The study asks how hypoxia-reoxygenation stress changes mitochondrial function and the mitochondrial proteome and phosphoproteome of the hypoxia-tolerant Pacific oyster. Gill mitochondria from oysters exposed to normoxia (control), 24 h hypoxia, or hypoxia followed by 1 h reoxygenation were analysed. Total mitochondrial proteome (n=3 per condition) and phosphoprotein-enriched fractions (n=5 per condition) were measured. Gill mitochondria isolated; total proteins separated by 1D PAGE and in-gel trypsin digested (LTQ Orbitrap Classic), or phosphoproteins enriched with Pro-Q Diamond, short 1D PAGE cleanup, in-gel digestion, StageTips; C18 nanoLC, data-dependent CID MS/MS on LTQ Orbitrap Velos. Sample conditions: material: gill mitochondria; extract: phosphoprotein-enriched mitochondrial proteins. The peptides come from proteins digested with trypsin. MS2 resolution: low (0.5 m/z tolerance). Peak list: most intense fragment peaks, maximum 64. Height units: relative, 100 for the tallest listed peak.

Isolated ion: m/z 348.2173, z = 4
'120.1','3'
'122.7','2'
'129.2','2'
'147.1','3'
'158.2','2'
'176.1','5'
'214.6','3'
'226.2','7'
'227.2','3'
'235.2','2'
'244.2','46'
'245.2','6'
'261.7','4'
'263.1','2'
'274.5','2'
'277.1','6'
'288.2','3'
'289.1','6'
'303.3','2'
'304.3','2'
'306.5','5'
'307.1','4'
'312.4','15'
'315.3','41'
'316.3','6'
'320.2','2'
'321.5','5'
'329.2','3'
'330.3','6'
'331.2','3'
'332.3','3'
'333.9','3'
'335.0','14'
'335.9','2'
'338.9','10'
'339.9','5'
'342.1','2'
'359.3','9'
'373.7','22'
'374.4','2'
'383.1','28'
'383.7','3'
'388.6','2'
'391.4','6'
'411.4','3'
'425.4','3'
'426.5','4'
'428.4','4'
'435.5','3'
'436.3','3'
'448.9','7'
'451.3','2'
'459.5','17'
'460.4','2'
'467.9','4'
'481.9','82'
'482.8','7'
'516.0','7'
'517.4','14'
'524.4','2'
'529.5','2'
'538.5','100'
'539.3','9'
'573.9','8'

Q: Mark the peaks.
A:
- 147.1: y1 +K
- 244.2: y2 +P
- 315.3: y3 +A
- 428.4: y4 +L
- 481.9: b8++
- 538.5: b9++ +L
- 359.3: b9+++

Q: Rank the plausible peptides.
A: IIDKHLEILAPK, 99%

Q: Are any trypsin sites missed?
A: Missed after K4; count 1.